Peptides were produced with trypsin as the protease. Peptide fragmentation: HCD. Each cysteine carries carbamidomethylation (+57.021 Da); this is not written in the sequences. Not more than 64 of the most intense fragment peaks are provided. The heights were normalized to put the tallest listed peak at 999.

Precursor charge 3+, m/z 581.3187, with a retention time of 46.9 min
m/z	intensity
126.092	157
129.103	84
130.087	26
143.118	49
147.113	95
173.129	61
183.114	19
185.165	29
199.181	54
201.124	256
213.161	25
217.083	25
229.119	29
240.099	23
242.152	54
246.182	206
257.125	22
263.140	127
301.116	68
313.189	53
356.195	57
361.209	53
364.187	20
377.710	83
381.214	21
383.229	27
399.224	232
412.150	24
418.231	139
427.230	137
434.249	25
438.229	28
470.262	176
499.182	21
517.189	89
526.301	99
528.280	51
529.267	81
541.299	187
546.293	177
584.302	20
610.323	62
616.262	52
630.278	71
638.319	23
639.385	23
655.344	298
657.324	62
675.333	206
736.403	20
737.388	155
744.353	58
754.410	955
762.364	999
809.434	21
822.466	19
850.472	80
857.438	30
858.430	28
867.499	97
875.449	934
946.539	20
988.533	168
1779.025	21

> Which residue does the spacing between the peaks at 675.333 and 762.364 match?
The interval measures 87.031 and matches serine (S), residue mass 87.032.

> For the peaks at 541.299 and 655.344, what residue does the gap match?
The gap equals 114.045 and corresponds to asparagine (N), which has a residue mass of 114.043.

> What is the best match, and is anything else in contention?
#1 [Acetyl]-DIKAANVLLSEQGDVK [good, 85%]
#2 DIK[Acetyl]AANVLLSEQGDVK [speculative, 15%]
Positional isomers that this scan does not fully resolve.

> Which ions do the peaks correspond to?
129.103: y1-H2O
130.087: y1-NH3
147.113: y1
173.129: internal-LS-CO
183.114: internal-LS-H2O
185.165: internal-VL-CO
201.124: internal-LS
213.161: internal-VL
217.083: internal-SE
246.182: y2
257.125: internal-AAN
301.116: internal-QGD
356.195: internal-AANV
361.209: y3
377.710: b7²⁺
381.214: b3-H2O
399.224: b3
418.231: y4
434.249: b8²⁺
438.229: y8²⁺
470.262: b4
528.280: y5-H2O
529.267: y5-NH3
541.299: b5
546.293: y5
638.319: b6-NH3
655.344: b6
657.324: y6-H2O
675.333: y6
737.388: b7-NH3
744.353: y7-H2O
754.410: b7
762.364: y7
850.472: b8-NH3
857.438: y8-H2O
858.430: y8-NH3
867.499: b8
875.449: y8
988.533: y9

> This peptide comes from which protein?
Serine/threonine-protein kinase 25 (STK25, O00506), residues 140 to 155 (other genes whose proteins hold it: 1).

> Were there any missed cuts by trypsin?
It contains 1, located after K3.

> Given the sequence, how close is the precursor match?
The mass error is +4.9 ppm, as the calculated m/z is 581.3159.

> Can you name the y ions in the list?
y1, y2, y3, y4, y5, y6, y7, y8 and y9.